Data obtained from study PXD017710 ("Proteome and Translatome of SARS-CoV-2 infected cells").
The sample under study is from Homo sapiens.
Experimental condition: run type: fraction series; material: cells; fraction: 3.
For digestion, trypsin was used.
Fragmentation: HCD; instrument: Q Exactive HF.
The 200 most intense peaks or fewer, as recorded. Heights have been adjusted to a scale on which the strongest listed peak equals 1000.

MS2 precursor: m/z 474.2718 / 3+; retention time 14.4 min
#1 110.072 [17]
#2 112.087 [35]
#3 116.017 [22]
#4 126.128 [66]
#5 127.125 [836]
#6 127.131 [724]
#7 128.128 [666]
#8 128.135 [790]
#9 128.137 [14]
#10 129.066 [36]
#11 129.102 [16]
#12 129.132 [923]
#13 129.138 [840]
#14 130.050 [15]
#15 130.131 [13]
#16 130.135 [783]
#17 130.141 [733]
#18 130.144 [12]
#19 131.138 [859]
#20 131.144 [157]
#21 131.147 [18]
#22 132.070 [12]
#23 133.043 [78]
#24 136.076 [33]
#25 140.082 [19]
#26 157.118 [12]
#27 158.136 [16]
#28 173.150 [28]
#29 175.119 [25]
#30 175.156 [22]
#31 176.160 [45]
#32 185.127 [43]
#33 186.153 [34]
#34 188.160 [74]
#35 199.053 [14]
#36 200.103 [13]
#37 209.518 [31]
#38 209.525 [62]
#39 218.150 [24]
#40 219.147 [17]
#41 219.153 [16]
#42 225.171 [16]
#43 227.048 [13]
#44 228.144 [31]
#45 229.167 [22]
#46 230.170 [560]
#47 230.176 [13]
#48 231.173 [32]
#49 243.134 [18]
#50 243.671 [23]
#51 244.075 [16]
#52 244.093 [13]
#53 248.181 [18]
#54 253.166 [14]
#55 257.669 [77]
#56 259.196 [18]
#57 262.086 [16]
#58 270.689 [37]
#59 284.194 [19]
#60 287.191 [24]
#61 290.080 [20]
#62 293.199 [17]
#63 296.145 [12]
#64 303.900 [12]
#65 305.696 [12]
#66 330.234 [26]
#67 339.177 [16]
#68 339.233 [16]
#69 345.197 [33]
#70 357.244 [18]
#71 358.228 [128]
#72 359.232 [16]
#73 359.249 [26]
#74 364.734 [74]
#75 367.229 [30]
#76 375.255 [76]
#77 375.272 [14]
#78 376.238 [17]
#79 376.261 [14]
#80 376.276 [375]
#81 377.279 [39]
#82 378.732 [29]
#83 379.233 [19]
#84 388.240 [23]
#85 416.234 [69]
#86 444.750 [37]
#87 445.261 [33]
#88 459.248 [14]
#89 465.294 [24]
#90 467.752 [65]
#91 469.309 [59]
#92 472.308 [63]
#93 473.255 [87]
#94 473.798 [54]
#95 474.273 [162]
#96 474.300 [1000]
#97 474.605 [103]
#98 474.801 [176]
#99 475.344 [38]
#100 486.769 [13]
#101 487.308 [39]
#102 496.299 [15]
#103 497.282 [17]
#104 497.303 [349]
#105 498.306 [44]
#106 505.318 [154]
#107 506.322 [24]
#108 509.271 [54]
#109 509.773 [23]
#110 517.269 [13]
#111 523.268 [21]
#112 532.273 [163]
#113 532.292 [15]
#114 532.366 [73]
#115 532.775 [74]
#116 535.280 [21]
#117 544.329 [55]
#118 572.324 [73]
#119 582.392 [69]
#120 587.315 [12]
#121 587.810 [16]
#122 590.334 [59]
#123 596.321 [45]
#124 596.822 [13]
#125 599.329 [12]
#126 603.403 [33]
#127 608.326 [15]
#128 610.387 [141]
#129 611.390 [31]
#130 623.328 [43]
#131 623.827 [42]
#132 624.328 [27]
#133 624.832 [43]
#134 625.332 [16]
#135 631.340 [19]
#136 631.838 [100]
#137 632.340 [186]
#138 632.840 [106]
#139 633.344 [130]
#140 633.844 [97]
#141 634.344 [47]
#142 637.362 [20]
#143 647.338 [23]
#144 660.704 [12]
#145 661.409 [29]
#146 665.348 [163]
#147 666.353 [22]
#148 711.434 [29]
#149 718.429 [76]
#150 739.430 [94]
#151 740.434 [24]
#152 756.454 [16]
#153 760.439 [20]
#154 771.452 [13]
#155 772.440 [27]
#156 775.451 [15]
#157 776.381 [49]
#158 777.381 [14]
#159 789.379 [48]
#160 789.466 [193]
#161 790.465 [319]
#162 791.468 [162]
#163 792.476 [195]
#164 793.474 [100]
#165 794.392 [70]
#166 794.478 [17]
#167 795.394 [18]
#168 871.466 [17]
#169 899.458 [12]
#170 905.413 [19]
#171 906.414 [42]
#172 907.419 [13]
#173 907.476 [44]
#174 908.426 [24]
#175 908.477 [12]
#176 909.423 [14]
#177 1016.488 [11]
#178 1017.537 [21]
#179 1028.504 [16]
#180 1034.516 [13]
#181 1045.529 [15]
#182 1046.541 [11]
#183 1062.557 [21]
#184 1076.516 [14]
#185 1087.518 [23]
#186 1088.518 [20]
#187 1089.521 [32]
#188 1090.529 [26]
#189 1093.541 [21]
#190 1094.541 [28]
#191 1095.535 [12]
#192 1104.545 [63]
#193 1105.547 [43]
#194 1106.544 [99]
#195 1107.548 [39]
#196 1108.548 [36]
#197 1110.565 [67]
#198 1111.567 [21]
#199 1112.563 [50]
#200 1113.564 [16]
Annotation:
376.276  y1
505.318  y2
253.166  y2++
665.348  y3
794.392  y4
907.476  y5
532.292  y6++
358.228  b1
257.669  b2++
756.454  b4
378.732  b4++
1045.529  b6
523.268  b6++
359.249  y1-NH3
487.308  y2-H2O
647.338  y3-H2O
776.381  y4-H2O
497.303  b2-NH3
610.387  b3-NH3
305.696  b3-NH3++
739.430  b4-NH3
899.458  b5-NH3
1028.504  b6-NH3
330.234  a1
1017.537  a6
474.273  prec+++
112.087  imm R-NH3
133.043  imm C(cam)
230.170  whole tag
126.128  tag reporter
127.125  tag reporter
127.131  tag reporter
128.128  tag reporter
128.135  tag reporter
128.137  tag reporter
129.132  tag reporter
129.138  tag reporter
130.131  tag reporter
130.135  tag reporter
130.141  tag reporter
130.144  tag reporter
131.138  tag reporter
131.144  tag reporter
131.147  tag reporter
231.173  whole tag isotope
359.232  b1 isotope
377.279  y1 isotope
379.233  b4++ isotope
474.605  prec+++ isotope
498.306  b2-NH3 isotope
506.322  y2 isotope
611.390  b3-NH3 isotope
666.353  y3 isotope
740.434  b4-NH3 isotope
777.381  y4-H2O isotope
795.394  y4 isotope
908.477  y5 isotope
1046.541  b6 isotope
Suggested sequence: [TMT6plex]-QRLEC[Carbamidomethyl]EK[TMT6plex] [near certain, 99%]
Chemical formula: C54[13C]8H107N15[15N]2O18S
Monoisotopic mass: 1419.7910 Da
Bond coverage: 6 of 6
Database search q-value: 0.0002
Protein: Desmoplakin (DSP, P15924)
Taxon: Homo sapiens
Residues the ladder does not order: none